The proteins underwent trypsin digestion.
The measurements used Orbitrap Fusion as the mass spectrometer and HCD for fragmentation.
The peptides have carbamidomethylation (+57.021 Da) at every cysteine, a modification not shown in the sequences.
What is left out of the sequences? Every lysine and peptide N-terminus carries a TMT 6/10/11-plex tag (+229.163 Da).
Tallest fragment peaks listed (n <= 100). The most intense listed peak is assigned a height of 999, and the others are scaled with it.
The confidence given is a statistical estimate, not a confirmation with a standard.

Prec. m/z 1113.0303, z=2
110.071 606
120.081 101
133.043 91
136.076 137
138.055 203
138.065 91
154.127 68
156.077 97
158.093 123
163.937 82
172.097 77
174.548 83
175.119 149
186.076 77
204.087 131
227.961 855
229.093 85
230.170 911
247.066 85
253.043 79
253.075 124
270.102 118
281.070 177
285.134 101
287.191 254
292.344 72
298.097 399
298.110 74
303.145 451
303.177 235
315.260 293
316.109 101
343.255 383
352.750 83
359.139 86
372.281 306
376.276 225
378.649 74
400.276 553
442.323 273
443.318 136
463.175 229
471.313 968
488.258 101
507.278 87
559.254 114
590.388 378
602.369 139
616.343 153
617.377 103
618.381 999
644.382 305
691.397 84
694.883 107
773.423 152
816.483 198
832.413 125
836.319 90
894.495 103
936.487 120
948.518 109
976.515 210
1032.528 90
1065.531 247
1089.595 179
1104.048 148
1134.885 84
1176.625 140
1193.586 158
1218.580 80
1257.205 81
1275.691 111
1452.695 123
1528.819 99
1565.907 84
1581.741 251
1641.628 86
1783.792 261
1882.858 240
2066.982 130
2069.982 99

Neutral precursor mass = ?
It is 2224.046 Da, since (m/z − 1.00728) × 2 gives that value.

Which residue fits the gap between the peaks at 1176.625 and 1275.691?
That is a gap of 99.066, so it matches valine (V) (residue mass 99.068).

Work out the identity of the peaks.
110.071 imm(H), 120.081 imm(F), 133.043 imm(C(cam)), 230.170 cleaved tag, 285.134 y2-H2O, 287.191 b1, 303.145 y2, 359.139 internal-PTC, 372.281 a2, 400.276 b2, 443.318 a3, 463.175 y3, 471.313 b3, 559.254 internal-PTCLS, 590.388 a4, 618.381 b4, 816.483 b6, 836.319 y6, 948.518 a7, 976.515 b7, 1089.595 b8, 1176.625 b9, 1275.691 b10

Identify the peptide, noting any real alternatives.
#1 GIAFPTCLSVNNCVCHF | secure, 99%

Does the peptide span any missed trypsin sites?
Zero.

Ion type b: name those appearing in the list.
b1, b2, b3, b4, b6, b7, b8, b9 and b10.

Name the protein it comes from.
LD30448p (CG10576, Q5U0Z2), residues 73 to 89 (other genes whose proteins hold it: 1).